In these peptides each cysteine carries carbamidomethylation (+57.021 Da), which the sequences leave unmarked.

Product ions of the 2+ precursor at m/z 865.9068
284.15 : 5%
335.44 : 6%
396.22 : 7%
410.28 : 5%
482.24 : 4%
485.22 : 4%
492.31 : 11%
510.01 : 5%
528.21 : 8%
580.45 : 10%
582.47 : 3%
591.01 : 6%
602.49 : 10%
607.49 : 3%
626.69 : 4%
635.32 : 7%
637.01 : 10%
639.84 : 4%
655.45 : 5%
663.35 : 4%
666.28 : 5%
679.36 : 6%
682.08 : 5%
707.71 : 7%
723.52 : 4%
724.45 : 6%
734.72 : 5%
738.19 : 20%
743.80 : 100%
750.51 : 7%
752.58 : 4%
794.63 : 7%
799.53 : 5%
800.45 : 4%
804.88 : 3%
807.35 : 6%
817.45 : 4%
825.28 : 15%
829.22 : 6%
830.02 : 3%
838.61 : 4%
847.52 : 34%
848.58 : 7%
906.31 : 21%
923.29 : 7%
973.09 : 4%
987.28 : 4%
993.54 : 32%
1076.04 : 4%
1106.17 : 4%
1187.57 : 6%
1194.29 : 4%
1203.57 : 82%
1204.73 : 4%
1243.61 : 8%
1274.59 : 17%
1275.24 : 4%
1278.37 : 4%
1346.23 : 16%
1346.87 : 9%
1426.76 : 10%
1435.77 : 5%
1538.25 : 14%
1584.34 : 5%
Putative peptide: DEPDAPISPAMDGLFR (high)
Elemental formula: C75H115N19O26S
Precursor mass error: +0.5 ppm
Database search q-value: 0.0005
Measured neutral mass: 1729.799 Da
Residues whose order the peaks leave open: D1-E2, P3-D4, P6-I7, P9-D12, G13-R16
Assigned peaks:
- y4+, 492.31
- y8+, 906.31
- y9+, 993.54
- y11+, 1203.57
- y11++, 602.49
- y12+, 1274.59
- y14++, 743.80
- b5+, 528.21
- b8+, 825.28
- b5-H2O+, 510.01
- b8-H2O+, 807.35
- b13-H2O+, 1278.37
- b7+ or y6+, 738.19
- y11+ iso1, 1204.73

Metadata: Biological source: Oryza sativa. Sample details: material: undifferentiated cultured cells; extract: tryptic digest; fraction: SCX fraction 1. The proteins underwent trypsin digestion. Source instrument: LTQ Orbitrap. Fragment masses are of low resolution, good to about 0.5 m/z.